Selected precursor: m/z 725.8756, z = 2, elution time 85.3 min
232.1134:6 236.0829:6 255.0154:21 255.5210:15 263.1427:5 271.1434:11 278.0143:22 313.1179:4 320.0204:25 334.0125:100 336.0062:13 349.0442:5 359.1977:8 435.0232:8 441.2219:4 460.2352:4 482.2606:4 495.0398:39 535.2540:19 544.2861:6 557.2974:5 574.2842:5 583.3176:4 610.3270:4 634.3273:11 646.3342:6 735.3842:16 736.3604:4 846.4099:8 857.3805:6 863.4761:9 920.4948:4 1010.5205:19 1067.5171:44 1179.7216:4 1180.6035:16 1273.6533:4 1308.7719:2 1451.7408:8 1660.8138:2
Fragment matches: 535.25 = y4, 634.33 = y5, 735.38 = y6, 1067.52 = y9, 1180.60 = y10, 271.14 = b3, 846.41 = y7-17
Proposed sequence: AAQLGFQTVC(cam)VEK (confidence 90%)
Precursor mass error: +5.5 ppm
Bonds covered: 5 of 12
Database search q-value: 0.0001
Stretches of unproven order: A1-Q3, G5-Q7, C10-K13

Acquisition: The sample derives from Xenopus laevis. Conditions of this sample: material: chromatin immunoprecipitate from sperm nuclei replicated in egg extract; extract: formaldehyde cross-linked chromatin immunoprecipitation, in-gel tryptic digest. The digestion used trypsin. Spectra were acquired on TripleTOF 4600.